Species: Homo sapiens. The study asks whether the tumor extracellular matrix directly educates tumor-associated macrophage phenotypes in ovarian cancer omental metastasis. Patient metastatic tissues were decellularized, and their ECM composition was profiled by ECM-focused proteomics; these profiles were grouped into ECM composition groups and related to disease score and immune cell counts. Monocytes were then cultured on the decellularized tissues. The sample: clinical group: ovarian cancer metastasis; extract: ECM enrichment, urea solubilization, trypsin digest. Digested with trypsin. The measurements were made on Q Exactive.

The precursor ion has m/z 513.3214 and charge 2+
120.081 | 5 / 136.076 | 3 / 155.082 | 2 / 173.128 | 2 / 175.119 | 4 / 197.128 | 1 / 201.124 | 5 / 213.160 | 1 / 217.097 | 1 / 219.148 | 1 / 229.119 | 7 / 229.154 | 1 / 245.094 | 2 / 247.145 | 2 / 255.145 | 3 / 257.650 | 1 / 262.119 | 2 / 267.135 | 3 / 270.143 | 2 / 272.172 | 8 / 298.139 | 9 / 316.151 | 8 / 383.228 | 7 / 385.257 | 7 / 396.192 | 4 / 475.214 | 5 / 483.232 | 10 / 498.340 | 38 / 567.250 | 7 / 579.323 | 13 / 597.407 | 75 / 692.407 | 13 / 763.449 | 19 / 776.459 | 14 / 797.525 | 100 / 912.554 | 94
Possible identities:
1. IDSLVLLPR 99%
PTMs: none; Calculated monoisotopic mass: 1024.6281 Da; Intensity explained: 75%; Bond coverage: 8 of 8; Protein match: Laminin subunit beta-2 (LAMB2, P55268); Location: 715-723; Species: Homo sapiens; Measured neutral mass: 1024.628 Da; Specificity: one end was not made by the enzyme; Stretches of unproven order: none
Fragment matches:
120.081 | 5 none / 136.076 | 3 none / 155.082 | 2 none / 173.128 | 2 none / 175.119 | 4 y1 / 197.128 | 1 none / 201.124 | 5 a2 / 213.160 | 1 internal LV / 217.097 | 1 none / 219.148 | 1 none / 229.119 | 7 b2 / 229.154 | 1 none / 245.094 | 2 none / 247.145 | 2 none / 255.145 | 3 y2-NH3 / 257.650 | 1 none / 262.119 | 2 none / 267.135 | 3 none / 270.143 | 2 none / 272.172 | 8 y2 / 298.139 | 9 b3-H2O / 316.151 | 8 b3 / 383.228 | 7 none / 385.257 | 7 y3 / 396.192 | 4 none / 475.214 | 5 none / 483.232 | 10 none / 498.340 | 38 y4 / 567.250 | 7 none / 579.323 | 13 none / 597.407 | 75 y5 / 692.407 | 13 none / 763.449 | 19 none / 776.459 | 14 none / 797.525 | 100 y7 / 912.554 | 94 y8